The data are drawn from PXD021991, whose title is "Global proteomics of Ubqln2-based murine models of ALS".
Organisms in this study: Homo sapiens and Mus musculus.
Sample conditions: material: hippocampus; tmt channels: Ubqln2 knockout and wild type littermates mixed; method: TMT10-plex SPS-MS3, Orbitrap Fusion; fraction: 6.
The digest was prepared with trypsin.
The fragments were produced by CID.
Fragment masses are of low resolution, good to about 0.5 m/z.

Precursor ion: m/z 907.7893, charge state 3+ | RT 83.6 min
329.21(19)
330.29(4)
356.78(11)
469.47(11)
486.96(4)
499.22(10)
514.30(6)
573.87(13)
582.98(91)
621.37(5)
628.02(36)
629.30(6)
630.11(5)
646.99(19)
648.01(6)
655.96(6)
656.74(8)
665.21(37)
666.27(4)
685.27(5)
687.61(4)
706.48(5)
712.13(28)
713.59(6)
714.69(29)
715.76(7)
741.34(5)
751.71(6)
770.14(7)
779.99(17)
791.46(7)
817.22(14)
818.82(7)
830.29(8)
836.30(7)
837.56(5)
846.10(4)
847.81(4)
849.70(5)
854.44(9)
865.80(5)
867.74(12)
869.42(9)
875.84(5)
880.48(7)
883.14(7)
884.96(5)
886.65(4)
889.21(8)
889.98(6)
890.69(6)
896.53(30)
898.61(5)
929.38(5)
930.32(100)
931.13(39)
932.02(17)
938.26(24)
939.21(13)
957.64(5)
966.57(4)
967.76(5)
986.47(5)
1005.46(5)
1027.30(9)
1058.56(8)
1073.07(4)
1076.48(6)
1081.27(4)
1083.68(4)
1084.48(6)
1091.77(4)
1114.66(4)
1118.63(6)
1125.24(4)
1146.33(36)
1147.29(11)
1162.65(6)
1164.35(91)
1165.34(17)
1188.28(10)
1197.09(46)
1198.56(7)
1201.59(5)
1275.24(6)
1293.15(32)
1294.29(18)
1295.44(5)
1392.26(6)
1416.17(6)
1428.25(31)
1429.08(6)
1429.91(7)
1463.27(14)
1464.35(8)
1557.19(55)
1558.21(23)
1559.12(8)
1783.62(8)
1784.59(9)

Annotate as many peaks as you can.
329.21 = y3; 486.96 = y5; 712.13 = y7; 356.78 = y7^2; 938.26 = y9; 469.47 = y9^2; 1164.35 = y11; 582.98 = y11^2; 1293.15 = y12; 646.99 = y12^2; 847.81 = y17^2; 896.53 = y18^2; 817.22 = b6; 930.32 = b7; 1027.30 = b8; 1201.59 = b10; 665.21 = b12^2; 714.69 = b13^2; 1783.62 = b16; 1005.46 = b18^2; 1146.33 = b21^2; 1197.09 = b22^2; 656.74 = b12-H2O^2 or b12-NH3^2; 931.13 = b7 M+1; 939.21 = y9 M+1; 1165.34 = y11 M+1; 1294.29 = y12 M+1; 1784.59 = b16 M+1

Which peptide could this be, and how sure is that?
[TMT6plex]-DVSQGTLPSSGAVEPEPEPQGTPGR
Confidence in the match: 99%

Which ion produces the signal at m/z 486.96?
The ion y5 accounts for m/z 486.96: the last 5 residues (GTPGR), charge 1+.